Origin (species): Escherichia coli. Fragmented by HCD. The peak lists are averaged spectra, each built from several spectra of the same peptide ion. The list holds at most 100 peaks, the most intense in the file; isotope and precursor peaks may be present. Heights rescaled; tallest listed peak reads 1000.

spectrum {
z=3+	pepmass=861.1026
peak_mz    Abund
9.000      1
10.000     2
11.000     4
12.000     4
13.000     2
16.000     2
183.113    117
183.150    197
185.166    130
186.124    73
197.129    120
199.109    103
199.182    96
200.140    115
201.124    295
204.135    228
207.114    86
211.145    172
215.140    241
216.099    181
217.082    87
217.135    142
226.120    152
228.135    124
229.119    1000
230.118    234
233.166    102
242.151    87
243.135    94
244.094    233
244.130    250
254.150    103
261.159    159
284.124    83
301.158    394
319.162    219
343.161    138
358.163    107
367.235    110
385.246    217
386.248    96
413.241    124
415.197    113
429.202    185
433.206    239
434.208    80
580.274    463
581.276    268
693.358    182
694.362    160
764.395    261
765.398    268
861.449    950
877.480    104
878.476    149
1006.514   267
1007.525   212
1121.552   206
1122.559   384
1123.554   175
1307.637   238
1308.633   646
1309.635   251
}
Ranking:
1. KDPDVVAHIDAIWDELAIFNN[Deamidated]GK - 98%
PTMs: deamidation on N21
Monoisotopic mass: 2580.2860 Da
Share of listed intensity explained: 34%
Backbone bonds with an ion: 11 of 22
Species: Escherichia coli
Order not shown by the fragments: K1-D2, P3-I12, G22-K23
Explained peaks:
y2-H2O 186.124
y2 204.135
b2-H2O 226.120
b2 244.130
y3 319.162
int(DEL) 358.163
int(IDAI) 413.241
y4-H2O 415.197
int(DELA) 429.202
y4 433.206
y4+i 434.208
y5 580.274
y5+i 581.276
y6 693.358
y6+i 694.362
y7 764.395
y8 877.480
y9 1006.514
y9+i 1007.525
y10 1121.552
y11 1307.637